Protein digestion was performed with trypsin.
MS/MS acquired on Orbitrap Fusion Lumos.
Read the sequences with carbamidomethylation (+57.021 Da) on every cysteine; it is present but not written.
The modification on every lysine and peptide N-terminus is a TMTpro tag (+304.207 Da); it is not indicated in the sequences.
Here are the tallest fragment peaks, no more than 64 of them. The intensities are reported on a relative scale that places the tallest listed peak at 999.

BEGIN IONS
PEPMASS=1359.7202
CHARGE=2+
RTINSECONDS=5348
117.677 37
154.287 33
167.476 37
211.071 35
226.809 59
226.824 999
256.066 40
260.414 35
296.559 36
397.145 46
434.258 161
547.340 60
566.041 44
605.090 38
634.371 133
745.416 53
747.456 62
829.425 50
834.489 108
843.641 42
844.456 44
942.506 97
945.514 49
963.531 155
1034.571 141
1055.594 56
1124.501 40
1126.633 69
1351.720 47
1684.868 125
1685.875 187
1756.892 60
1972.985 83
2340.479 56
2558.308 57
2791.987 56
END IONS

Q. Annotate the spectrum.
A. 434.258 (b1) | 547.340 (b2) | 634.371 (b3) | 747.456 (b4) | 829.425 (y7) | 834.489 (b5) | 942.506 (y8) | 945.514 (b6-H2O) | 963.531 (b6) | 1034.571 (b7) | 1055.594 (y9) | 1126.633 (y10) | 1684.868 (y15) | 1685.875 (y15 M+1)

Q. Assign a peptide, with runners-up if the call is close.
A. EISLSEAPNFAEAIINNQIQGR, secure, 99%

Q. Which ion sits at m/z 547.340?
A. The peak at m/z 547.340 belongs to b2, i.e. the first 2 residues (EI), charge 1+.